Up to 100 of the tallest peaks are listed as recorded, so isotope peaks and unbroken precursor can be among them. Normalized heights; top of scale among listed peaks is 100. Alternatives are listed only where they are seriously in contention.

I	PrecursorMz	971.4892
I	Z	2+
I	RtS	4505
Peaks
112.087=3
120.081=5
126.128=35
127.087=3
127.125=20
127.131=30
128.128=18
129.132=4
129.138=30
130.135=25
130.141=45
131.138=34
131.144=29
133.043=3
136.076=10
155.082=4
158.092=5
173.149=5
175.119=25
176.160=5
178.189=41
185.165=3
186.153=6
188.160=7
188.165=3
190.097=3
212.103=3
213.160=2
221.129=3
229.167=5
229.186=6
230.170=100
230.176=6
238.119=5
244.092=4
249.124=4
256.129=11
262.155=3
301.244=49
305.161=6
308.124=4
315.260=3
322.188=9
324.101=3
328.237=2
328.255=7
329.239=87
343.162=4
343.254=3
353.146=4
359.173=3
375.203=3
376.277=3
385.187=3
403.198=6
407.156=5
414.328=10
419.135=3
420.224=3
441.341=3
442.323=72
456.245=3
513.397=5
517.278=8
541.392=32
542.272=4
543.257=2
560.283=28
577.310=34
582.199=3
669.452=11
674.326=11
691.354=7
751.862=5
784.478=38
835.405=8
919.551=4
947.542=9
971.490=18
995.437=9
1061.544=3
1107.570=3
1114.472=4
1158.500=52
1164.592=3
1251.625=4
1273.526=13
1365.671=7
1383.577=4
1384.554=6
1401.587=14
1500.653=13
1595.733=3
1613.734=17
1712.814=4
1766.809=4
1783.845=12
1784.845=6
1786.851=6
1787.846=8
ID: [TMT6plex]-VLVQDYC[Carbamidomethyl]GSNPGTFR
Certainty: high
Alternative assignments: n/a
Modifications: a TMT 6/10/11-plex tag on the N-terminus and carbamidomethylation on C7
Error: +1.1 ppm
Explained intensity: 84%
Bonds covered: 12 of 14
Protein match: von Willebrand factor (VWF, P04275)
Order not fixed by the main ion series: P11-T13
Assigned peaks:
- tag ion, 230.170
- b1, 329.239
- b2, 442.323
- y10, 1158.500
- a1, 301.244
- reporter, 130.141
- b5, 784.478
- reporter, 126.128
- reporter, 131.138
- y5, 577.310
- b3, 541.392
- reporter, 129.138
- reporter, 127.131
- reporter, 131.144
- y5-NH3, 560.283
- y1, 175.119
- reporter, 130.135
- reporter, 127.125
- reporter, 128.128
- p++, 971.490
- y14, 1613.734
- y12, 1401.587
- y13, 1500.653
- y11, 1273.526
- int(PGT), 256.129
- y6-NH3, 674.326
- b4, 669.452
- a2, 414.328
- imm. Y, 136.076
- b6, 947.542
- y2, 322.188
- y9, 995.437
- y8, 835.405
- b10, 1365.671
- y6, 691.354
- y2-NH3, 305.161
- int(PGTF), 403.198
- y12-NH3, 1384.554
- int(PGT-H2O), 238.119
- a3, 513.397
- int(QDY), 407.156
- y1-NH3, 158.092
- imm. F, 120.081
- int(TF), 249.124
- b9, 1251.625
- int(PG), 155.082
- int(QD), 244.092
- reporter, 129.132
- y12-H2O, 1383.577
- int(VQD), 343.162
- a6, 919.551
- b8, 1164.592
- int(TF-CO), 221.129
- int(PG-CO), 127.087
- int(NP), 212.103
- int(LVQD), 456.245
- int(YC[Carbamidomethyl]), 324.101
- int(C[Carbamidomethyl]GSN), 419.135
- b7, 1107.570
- imm. C(cam), 133.043
- int(LV-CO), 185.165
- y14-H2O, 1595.733
- imm. R-NH3, 112.087
- int(LV), 213.160

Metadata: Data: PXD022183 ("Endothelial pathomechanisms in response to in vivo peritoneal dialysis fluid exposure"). Sample from Homo sapiens. The digesting enzyme was trypsin. Instrument: Q Exactive, HCD.